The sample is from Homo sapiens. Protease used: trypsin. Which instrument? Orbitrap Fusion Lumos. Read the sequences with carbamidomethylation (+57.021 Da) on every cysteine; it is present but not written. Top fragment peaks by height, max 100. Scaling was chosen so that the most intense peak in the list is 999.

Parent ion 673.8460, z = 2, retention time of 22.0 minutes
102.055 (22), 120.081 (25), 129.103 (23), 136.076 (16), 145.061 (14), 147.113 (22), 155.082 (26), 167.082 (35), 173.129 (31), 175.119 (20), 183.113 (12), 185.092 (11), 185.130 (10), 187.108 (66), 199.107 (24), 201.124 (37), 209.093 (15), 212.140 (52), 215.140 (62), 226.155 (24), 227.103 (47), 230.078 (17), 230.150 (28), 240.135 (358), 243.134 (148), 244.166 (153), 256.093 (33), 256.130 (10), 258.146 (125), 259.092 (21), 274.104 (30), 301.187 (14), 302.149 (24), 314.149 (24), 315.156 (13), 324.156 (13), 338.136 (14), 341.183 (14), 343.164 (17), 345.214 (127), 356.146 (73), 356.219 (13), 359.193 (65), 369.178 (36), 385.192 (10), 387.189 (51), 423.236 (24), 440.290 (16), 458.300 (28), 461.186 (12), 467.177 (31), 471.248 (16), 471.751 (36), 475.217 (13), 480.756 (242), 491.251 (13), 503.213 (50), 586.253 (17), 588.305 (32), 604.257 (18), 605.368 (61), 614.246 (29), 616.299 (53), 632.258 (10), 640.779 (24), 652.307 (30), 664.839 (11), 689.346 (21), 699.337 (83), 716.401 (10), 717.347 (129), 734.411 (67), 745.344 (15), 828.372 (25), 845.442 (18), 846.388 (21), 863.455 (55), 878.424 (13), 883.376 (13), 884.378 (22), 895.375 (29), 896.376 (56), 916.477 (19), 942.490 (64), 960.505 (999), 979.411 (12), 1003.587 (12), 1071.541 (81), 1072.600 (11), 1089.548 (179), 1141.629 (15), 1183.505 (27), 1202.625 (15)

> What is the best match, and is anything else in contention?
GSIEPEEFLTPK
How sure: 0.99
Other possibilities: nothing close

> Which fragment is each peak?
imm E (102.055); imm F (120.081); y1-18 (129.103); b2 (145.061); y1 (147.113); internal SI-28 (173.129); internal SI-18 (183.113); internal TP (199.107); internal SI (201.124); internal EP-18 (209.093); internal LT (215.140); y2-18 (226.155); internal EP (227.103); a3 (230.150); b3-18 (240.135); internal IE (243.134); y2 (244.166); b3 (258.146); internal EE (259.092); internal EPE-18 (338.136); y3 (345.214); internal EPE (356.146); y6-17^2 (359.193); b4-18 (369.178); b4 (387.189); y4-18 (440.290); y4 (458.300); y8-18^2 (471.751); y8^2 (480.756); internal EFLT (491.251); internal PEEF (503.213); y5 (605.368); internal PEEFL (616.299); precursor-18^2 (664.839); y6-18 (716.401); internal PEEFLT (717.347); y6 (734.411); y7-18 (845.442); y7 (863.455); y8-18 (942.490); y8 (960.505); y9-18 (1071.541); y9 (1089.548); y10 (1202.625)

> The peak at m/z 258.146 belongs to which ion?
m/z 258.146 is due to b3, that is, the first 3 residues (GSI), charge 1+.